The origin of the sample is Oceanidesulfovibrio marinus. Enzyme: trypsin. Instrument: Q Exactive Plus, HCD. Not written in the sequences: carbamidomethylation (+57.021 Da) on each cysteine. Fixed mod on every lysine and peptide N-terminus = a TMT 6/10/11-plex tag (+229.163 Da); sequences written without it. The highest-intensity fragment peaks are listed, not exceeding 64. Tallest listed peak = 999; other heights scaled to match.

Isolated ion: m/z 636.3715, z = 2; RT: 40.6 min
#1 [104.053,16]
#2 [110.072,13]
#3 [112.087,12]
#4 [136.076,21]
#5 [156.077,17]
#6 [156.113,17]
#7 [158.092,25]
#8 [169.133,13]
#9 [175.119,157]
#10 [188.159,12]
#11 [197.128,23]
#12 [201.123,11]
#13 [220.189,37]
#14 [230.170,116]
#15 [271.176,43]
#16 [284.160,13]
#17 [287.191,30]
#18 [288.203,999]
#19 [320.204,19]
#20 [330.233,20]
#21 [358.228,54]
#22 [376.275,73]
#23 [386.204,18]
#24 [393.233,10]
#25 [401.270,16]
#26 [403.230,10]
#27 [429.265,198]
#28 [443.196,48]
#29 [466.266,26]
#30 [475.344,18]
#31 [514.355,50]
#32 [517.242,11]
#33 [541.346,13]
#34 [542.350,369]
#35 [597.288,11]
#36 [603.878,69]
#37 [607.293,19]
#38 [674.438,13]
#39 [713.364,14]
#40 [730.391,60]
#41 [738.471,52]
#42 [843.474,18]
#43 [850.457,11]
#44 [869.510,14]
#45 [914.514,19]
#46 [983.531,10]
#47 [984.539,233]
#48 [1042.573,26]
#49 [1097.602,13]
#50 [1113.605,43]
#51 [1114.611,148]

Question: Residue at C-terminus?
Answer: R (arginine).

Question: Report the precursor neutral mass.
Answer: That works out to 1270.728 Da: (m/z − 1.00728) × 2.

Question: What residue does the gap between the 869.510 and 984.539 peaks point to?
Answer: The residue mass of aspartate (D) is 115.027, which matches the gap of 115.029.

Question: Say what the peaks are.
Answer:
y1 +R: 175.119
y2 +L: 288.203
y3 +D: 403.230
y6 +PVM: 730.391
y7 +I: 843.474
y8 +A: 914.514
b1 +G: 287.191
b2 +A: 358.228
b3 +A: 429.265
b4 +I: 542.350
b6 +PV: 738.471
b7 +M: 869.510
b8 +D: 984.539
y1-NH3: 158.092
y2-NH3: 271.176
y3-NH3: 386.204
y4-NH3: 517.242
y6-NH3: 713.364
a2: 330.233
a3: 401.270
a4: 514.355
int. PV-CO: 169.133
int. PV: 197.128
int. PVMD: 443.196
immonium M: 104.053
immonium R-NH3: 112.087
intact tag: 230.170

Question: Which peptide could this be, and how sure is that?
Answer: GAAIPVMDLR
Match probability: 99%

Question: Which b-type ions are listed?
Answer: b1, b2, b3, b4, b6, b7 and b8.